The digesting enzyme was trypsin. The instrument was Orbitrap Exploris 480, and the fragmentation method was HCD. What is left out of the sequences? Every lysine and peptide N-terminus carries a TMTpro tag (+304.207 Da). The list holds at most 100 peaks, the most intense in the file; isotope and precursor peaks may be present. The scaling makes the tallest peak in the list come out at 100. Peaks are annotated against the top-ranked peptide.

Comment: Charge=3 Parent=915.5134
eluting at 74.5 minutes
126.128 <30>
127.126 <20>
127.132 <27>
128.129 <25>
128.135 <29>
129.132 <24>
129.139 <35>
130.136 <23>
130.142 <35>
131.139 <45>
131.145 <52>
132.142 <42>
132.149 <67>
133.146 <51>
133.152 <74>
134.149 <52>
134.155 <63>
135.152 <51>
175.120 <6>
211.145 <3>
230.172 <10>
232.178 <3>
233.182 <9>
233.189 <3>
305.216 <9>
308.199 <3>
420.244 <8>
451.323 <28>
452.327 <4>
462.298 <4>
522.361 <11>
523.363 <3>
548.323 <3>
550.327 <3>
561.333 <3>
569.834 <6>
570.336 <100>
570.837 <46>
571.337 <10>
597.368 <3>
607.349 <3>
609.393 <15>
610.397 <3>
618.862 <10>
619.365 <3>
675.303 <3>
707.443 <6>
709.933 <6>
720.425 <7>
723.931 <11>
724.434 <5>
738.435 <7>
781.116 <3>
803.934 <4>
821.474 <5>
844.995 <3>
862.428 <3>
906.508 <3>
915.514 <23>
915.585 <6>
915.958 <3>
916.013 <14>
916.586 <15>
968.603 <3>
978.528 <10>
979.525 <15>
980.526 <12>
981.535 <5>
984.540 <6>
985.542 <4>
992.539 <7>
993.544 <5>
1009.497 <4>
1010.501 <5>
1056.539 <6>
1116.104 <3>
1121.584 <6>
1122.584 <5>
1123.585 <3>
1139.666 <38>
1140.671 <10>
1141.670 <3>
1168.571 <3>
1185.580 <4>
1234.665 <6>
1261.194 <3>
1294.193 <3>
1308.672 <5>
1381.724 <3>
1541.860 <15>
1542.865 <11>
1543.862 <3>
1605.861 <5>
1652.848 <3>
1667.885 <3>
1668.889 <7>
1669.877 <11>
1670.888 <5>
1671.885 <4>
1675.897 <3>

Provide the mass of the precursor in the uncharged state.
Take the m/z, subtract 1.00728, multiply what remains by 3, and you get 2743.518 Da.

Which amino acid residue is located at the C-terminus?
Lysine, symbol K.

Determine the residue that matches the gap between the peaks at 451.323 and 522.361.
They sit 71.038 apart, and that matches alanine (A) (residue mass 71.037).

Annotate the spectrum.
570.336  b5^2+
133.152  reporter
132.149  reporter
134.155  reporter
131.145  reporter
134.149  reporter
133.146  reporter
135.152  reporter
570.837  b5^2+ 13C
131.139  reporter
132.142  reporter
1139.666  b5
129.139  reporter
130.142  reporter
126.128  reporter
128.135  reporter
451.323  y1
127.132  reporter
128.129  reporter
129.132  reporter
915.514  parent^3+
130.136  reporter
127.126  reporter
609.393  y3
1541.860  y12-CH4SO
522.361  y2
1542.865  y12-CH4SO 13C
723.931  b8^2+
618.862  b6^2+
571.337  b5^2+ 13C2
1140.671  b5 13C
305.216  intact tag
420.244  b1
738.435  y4
992.539  y7-CH4SO
720.425  y4-H2O
1121.584  y8-CH4SO
1056.539  y7
1234.665  y9-CH4SO
1605.861  y12
1122.584  y8-CH4SO 13C
821.474  y5-CH4SO
724.434  b8^2+ 13C
993.544  y7-CH4SO 13C
1185.580  y8
462.298  b3^2+
452.327  y1 13C
844.995  b10^2+
1141.670  b5 13C2
211.145  int PI
1123.585  y8-CH4SO 13C2
610.397  y3 13C
523.363  y2 13C
607.349  int PPIIEG
1543.862  y12-CH4SO 13C2
550.327  int PPIIE
308.199  int PPI
619.365  b6^2+ 13C
561.333  b5-H2O^2+

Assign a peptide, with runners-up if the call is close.
DAKTDPPIIEGNM(+15.99)ESAK, probability 99%

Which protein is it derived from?
Contactin-1 (Cntn1, P12960), residues 653 to 669.